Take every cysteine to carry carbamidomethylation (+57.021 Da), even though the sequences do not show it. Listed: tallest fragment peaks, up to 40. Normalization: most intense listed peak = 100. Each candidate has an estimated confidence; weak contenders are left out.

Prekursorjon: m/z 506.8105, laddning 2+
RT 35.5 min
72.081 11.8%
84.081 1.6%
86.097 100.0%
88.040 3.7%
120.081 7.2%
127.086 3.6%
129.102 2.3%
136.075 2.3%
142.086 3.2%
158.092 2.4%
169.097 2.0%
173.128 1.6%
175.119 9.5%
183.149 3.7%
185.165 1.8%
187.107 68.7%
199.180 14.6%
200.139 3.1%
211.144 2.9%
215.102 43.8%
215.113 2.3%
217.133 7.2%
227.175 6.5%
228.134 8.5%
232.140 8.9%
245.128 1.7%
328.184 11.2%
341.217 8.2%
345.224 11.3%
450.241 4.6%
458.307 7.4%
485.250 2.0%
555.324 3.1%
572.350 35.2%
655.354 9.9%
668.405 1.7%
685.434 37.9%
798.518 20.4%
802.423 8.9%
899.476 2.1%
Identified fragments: [(72.081, "immonium V"), (86.097, "immonium L/I"), (88.040, "a1"), (158.092, "y1-17"), (175.119, "y1"), (187.107, "a2"), (199.180, "internal-IL-28"), (200.139, "internal-LN-28"), (215.102, "b2"), (215.113, "y2-17"), (227.175, "internal-IL"), (228.134, "internal-LN"), (232.140, "y2"), (328.184, "b3"), (341.217, "internal-ILN"), (345.224, "y3"), (458.307, "y4"), (572.350, "y5"), (685.434, "y6"), (798.518, "y7")]
Potential peptides:
  DVILNIIGR - 0.99
Modifications: none; Mass error: -1.2 ppm; Intensity explained: 85%; Species: Methanothermobacter thermautotrophicus; Neutral mass: 1011.606 Da
Probably co-isolated: LPFGIYFR (2+), giving b2 211.144, y3 485.250, y5 655.354, y6 802.423, y7 899.476

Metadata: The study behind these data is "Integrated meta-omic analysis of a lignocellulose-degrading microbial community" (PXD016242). A cellulose-degrading, methane-producing microbial consortium (SEM1b) enriched from a biogas reactor was grown on spruce cellulose and sampled over its life cycle at eight time points in triplicate flasks. Metaproteomics, with metatranscriptomics and metabolomics, was used to estimate absolute protein and RNA levels and protein-to-RNA ratios per population over time. Enzyme used for proteolysis: trypsin. The peptide ions were fragmented by HCD; the mass spectrometer was Q Exactive.